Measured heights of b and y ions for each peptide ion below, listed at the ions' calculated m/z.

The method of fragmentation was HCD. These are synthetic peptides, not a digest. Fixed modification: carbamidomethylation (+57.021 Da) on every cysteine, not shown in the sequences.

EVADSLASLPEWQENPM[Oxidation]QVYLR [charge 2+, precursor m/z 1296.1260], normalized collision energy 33
> 175.119, 81 y(1)
> 229.118, 31 b(2)
> 288.203, 28 y(2)
> 300.155, 32 b(3)
> 415.182, 43 b(4)
> 451.266, 93 y(3)
> 502.214, 28 b(5)
> 550.335, 31 y(4)
> 615.298, 66 b(6)
> 678.393, 28 y(5)
> 773.368, 29 b(8)
> 922.482, 74 y(7)
> 1036.524, 55 y(8)
> 1165.567, 43 y(9)
> 1293.626, 32 y(10)
> 1479.705, 28 y(11)
> 1705.800, 100 y(13)

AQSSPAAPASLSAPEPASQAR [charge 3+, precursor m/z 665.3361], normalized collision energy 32
> 175.119, 21 y(1)
> 200.103, 39 b(2)
> 246.156, 1 y(2)
> 287.135, 10 b(3)
> 315.172, 24 y(6)^2+
> 374.167, 2 b(4)
> 374.215, 1 y(3)
> 428.220, 25 y(8)^2+
> 461.247, 8 y(4)
> 463.738, 3 y(9)^2+
> 532.284, 6 y(5)
> 542.257, 4 b(6)
> 607.312, 1 y(12)^2+
> 613.294, 17 b(7)
> 629.337, 64 y(6)
> 691.357, 9 y(14)^2+
> 710.347, 5 b(8)
> 758.379, 5 y(7)
> 762.394, 2 y(16)^2+
> 781.384, 5 b(9)
> 855.432, 100 y(8)
> 868.416, 6 b(10)
> 926.469, 13 y(9)
> 981.500, 1 b(11)
> 1013.501, 19 y(10)
> 1068.532, 1 b(12)
> 1126.585, 1 y(11)
> 1139.569, 3 b(13)
> 1284.654, 1 y(13)
> 1365.664, 1 b(15)
> 1381.707, 8 y(14)

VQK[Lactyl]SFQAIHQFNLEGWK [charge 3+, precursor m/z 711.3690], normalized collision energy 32
> 147.113, 94 y(1)
> 228.134, 100 b(2)
> 258.145, 31 b(4)^2+
> 333.192, 32 y(2)
> 390.214, 68 y(3)
> 428.250, 62 b(3)
> 431.227, 14 b(7)^2+
> 447.229, 6 y(7)^2+
> 487.769, 2 b(8)^2+
> 519.256, 25 y(4)
> 556.298, 7 b(9)^2+
> 579.788, 38 y(9)^2+
> 632.340, 52 y(5)
> 636.330, 8 y(10)^2+
> 662.351, 22 b(5)
> 671.849, 12 y(11)^2+
> 735.878, 11 y(12)^2+
> 746.383, 1 y(6)
> 790.409, 17 b(6)
> 809.412, 20 y(13)^2+
> 852.928, 81 y(14)^2+
> 861.446, 57 b(7)
> 893.452, 69 y(7)
> 900.457, 10 b(15)^2+
> 952.986, 74 y(15)^2+
> 974.531, 15 b(8)
> 1021.510, 30 y(8)
> 1158.569, 31 y(9)
> 1271.653, 8 y(10)
> 1342.690, 5 y(11)
> 1386.716, 3 b(11)
> 1617.817, 3 y(13)

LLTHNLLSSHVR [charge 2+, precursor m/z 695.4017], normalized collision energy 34
> 175.119, 33 y(1)
> 227.175, 18 b(2)
> 274.187, 6 y(2)
> 465.282, 5 b(4)
> 498.278, 10 y(4)
> 531.794, 42 y(9)^2+
> 579.325, 20 b(5)
> 582.318, 44 y(10)^2+
> 585.310, 41 y(5)
> 638.860, 7 y(11)^2+
> 692.409, 8 b(6)
> 698.394, 52 y(6)
> 805.493, 6 b(7)
> 811.478, 47 y(7)
> 925.521, 100 y(8)
> 1062.580, 32 y(9)
> 1163.628, 29 y(10)

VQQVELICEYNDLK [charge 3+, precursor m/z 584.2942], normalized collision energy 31
> 147.113, 100 y(1)
> 228.134, 66 b(2)
> 260.197, 51 y(2)
> 356.193, 71 b(3)
> 391.190, 12 y(6)^2+
> 455.261, 35 b(4)
> 471.205, 77 y(7)^2+
> 489.267, 20 y(4)
> 652.330, 67 y(5)
> 697.388, 27 b(6)
> 698.345, 5 y(11)^2+
> 781.373, 63 y(6)
> 810.472, 9 b(7)
> 826.403, 3 y(13)^2+
> 941.403, 96 y(7)
> 970.503, 15 b(8)
> 1054.487, 22 y(8)

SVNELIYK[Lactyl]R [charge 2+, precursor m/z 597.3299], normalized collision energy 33
> 175.119, 36 y(1)
> 187.108, 31 b(2)
> 301.151, 18 b(3)
> 375.235, 12 y(2)
> 430.193, 21 b(4)
> 538.298, 75 y(3)
> 543.277, 4 b(5)
> 651.382, 100 y(4)
> 764.466, 77 y(5)
> 893.509, 33 y(6)
> 1007.552, 85 y(7)

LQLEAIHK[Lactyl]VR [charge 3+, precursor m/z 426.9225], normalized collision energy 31
> 175.119, 73 y(1)
> 242.150, 100 b(2)
> 274.187, 34 y(2)
> 306.185, 34 y(4)^2+
> 355.234, 39 b(3)
> 362.727, 18 y(5)^2+
> 398.245, 38 y(6)^2+
> 403.232, 7 b(7)^2+
> 462.767, 31 y(7)^2+
> 474.303, 30 y(3)
> 519.309, 83 y(8)^2+
> 583.338, 27 y(9)^2+
> 611.362, 99 y(4)
> 724.446, 7 y(5)
> 795.484, 31 y(6)
> 924.526, 7 y(7)

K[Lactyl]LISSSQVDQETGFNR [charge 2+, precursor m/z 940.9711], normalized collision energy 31
> 175.119, 16 y(1)
> 289.162, 10 y(2)
> 314.207, 100 b(2)
> 427.292, 64 b(3)
> 436.230, 4 y(3)
> 493.252, 20 y(4)
> 514.324, 12 b(4)
> 594.299, 23 y(5)
> 597.281, 2 y(10)^2+
> 601.356, 1 b(5)
> 644.325, 1 b(11)^2+
> 688.388, 1 b(6)
> 723.342, 12 y(6)
> 816.446, 3 b(7)
> 851.401, 27 y(7)
> 915.515, 1 b(8)
> 966.428, 40 y(8)
> 1065.496, 25 y(9)
> 1158.600, 1 b(10)
> 1193.555, 12 y(10)
> 1280.587, 26 y(11)
> 1367.619, 21 y(12)
> 1454.651, 56 y(13)
> 1567.735, 35 y(14)
> 1592.780, 1 b(14)
> 1680.819, 1 y(15)

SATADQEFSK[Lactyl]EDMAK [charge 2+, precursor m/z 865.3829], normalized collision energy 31
> 147.113, 57 y(1)
> 159.076, 84 b(2)
> 218.150, 45 y(2)
> 260.124, 80 b(3)
> 331.161, 14 b(4)
> 349.190, 28 y(3)
> 446.188, 39 b(5)
> 464.217, 50 y(4)
> 514.242, 25 y(8)^2+
> 593.260, 84 y(5)
> 633.778, 8 b(11)^2+
> 642.792, 14 y(10)^2+
> 691.291, 16 b(12)^2+
> 703.289, 24 b(7)
> 786.348, 3 y(13)^2+
> 793.376, 57 y(6)
> 850.358, 2 b(8)
> 880.408, 100 y(7)
> 937.390, 3 b(9)
> 1027.476, 98 y(8)
> 1156.519, 76 y(9)
> 1284.578, 20 y(10)
> 1399.605, 53 y(11)
> 1470.642, 21 y(12)
> 1571.689, 13 y(13)

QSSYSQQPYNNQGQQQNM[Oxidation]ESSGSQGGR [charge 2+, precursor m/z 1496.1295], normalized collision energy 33
> 175.119, 12 y(1)
> 216.098, 36 b(2)
> 289.162, 63 y(3)
> 417.220, 39 y(4)
> 466.193, 14 b(4)
> 504.252, 27 y(5)
> 553.225, 28 b(5)
> 561.274, 61 y(6)
> 648.306, 81 y(7)
> 681.284, 16 b(6)
> 735.338, 100 y(8)
> 809.342, 24 b(7)
> 864.381, 50 y(9)
> 1011.416, 24 y(10)
> 1125.459, 36 y(11)
> 1253.517, 24 y(12)
> 1381.576, 23 y(13)
> 1566.656, 17 y(15)

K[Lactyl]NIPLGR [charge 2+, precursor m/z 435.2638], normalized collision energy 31
> 175.119, 34 y(1)
> 221.642, 2 y(4)^2+
> 232.140, 8 y(2)
> 315.166, 52 b(2)
> 345.224, 7 y(3)
> 428.250, 20 b(3)
> 442.277, 100 y(4)
> 525.303, 1 b(4)
> 555.361, 31 y(5)
> 638.387, 1 b(5)
> 669.404, 21 y(6)

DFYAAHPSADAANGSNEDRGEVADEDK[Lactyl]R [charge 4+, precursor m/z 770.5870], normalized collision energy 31
> 175.119, 89 y(1)
> 263.103, 59 b(2)
> 375.235, 100 y(2)
> 403.188, 11 y(6)^2+
> 416.206, 8 y(10)^3+
> 426.166, 18 b(3)
> 445.196, 3 b(8)^2+
> 480.714, 3 b(9)^2+
> 497.203, 11 b(4)
> 517.243, 7 y(8)^2+
> 538.228, 11 b(10)^2+
> 568.240, 3 b(5)
> 619.305, 29 y(4)
> 621.609, 9 y(16)^3+
> 623.805, 8 y(10)^2+
> 668.967, 5 y(18)^3+
> 681.318, 9 y(11)^2+
> 694.797, 9 b(14)^2+
> 705.299, 55 b(6)
> 734.332, 63 y(5)
> 745.840, 18 y(12)^2+
> 792.350, 15 y(22)^3+
> 802.861, 23 y(13)^2+
> 805.369, 19 y(6)
> 838.036, 4 y(23)^3+
> 846.377, 57 y(14)^2+
> 874.888, 100 y(15)^2+
> 885.394, 11 y(25)^3+
> 904.437, 3 y(7)
> 931.909, 95 y(16)^2+
> 939.748, 51 y(26)^3+
> 960.421, 9 b(9)
> 967.428, 14 y(17)^2+
> 1002.946, 9 y(18)^2+
> 1033.480, 4 y(8)
> 1060.460, 2 y(19)^2+
> 1075.448, 18 b(10)
> 1088.452, 17 b(21)^2+
> 1137.986, 2 b(22)^2+
> 1146.485, 35 b(11)
> 1188.021, 42 y(22)^2+
> 1217.522, 8 b(12)

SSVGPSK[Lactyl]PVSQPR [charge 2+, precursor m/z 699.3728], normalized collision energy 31
> 175.071, 7 b(2)
> 175.119, 3 y(1)
> 272.172, 16 y(2)
> 274.140, 3 b(3)
> 331.161, 4 b(4)
> 342.195, 2 y(6)^2+
> 400.230, 6 y(3)
> 428.214, 3 b(5)
> 456.245, 1 b(9)^2+
> 485.769, 1 y(8)^2+
> 487.262, 8 y(4)
> 534.296, 25 y(9)^2+
> 562.807, 21 y(10)^2+
> 586.331, 2 y(5)
> 612.341, 7 y(11)^2+
> 683.383, 100 y(6)
> 715.362, 2 b(7)
> 883.500, 8 y(7)
> 911.483, 1 b(9)
> 970.532, 7 y(8)
> 1067.584, 19 y(9)
> 1124.606, 20 y(10)
> 1126.574, 1 b(11)
> 1223.674, 2 y(11)